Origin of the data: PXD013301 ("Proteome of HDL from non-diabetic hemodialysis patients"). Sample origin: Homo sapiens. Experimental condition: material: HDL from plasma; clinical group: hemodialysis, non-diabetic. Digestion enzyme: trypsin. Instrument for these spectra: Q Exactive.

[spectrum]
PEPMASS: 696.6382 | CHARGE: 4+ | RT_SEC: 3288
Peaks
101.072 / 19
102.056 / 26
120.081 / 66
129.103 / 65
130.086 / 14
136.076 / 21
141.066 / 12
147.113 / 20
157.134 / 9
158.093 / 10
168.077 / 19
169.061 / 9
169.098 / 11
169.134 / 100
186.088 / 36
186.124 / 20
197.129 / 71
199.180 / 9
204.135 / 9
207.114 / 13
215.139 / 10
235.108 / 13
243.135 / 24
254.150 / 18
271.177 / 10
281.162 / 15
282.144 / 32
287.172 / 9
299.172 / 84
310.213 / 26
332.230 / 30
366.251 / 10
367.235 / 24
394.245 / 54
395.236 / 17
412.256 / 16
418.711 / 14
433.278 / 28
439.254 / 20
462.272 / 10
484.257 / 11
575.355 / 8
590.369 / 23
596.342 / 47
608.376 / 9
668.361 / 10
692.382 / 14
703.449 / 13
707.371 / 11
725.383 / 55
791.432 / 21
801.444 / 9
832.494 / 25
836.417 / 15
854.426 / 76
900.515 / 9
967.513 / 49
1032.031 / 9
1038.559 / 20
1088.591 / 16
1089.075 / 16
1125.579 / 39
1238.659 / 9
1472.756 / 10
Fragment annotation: y1 at 147.113, y2 at 332.230, y3 at 433.278, y4 at 596.342, y5 at 725.383, y6 at 854.426, y7 at 967.513, y7++ at 484.257, y8 at 1038.559, y9 at 1125.579, y10 at 1238.659, y12 at 1472.756, y17++ at 1032.031, y18++ at 1088.591, y20+++ at 791.432, b2 at 186.088, b3 at 299.172, b4 at 412.256, b6 at 608.376, y1-H2O at 129.103, y1-NH3 at 130.086, y5-H2O at 707.371, y6-H2O at 836.417, y6-H2O++ at 418.711, b2-H2O at 168.077, b2-NH3 at 169.061, b3-H2O at 281.162, b3-NH3 at 282.144, b4-H2O at 394.245, b6-H2O at 590.369, b7-H2O at 703.449, b8-H2O at 832.494, a1 at 101.072, a2 at 158.093, a3 at 271.177, precursor-NH3++++ at 692.382, int(PV-CO) at 169.134, int(PV) at 197.129, int(SF-CO) at 207.114, int(LE-CO) at 215.139, int(SF) at 235.108, int(LE) at 243.135, int(TK(+57.02)) at 287.172, int(LPV) at 310.213, int(PVLE) at 439.254, int(SFKV) at 462.272, Imm-E at 102.056, Imm-F at 120.081, Imm-Y at 136.076
Interpretation: QGLLPVLESFKVSFLSALEEYTK(+57.02)K (prob. 0.75)
Neutral mass: 2782.524 Da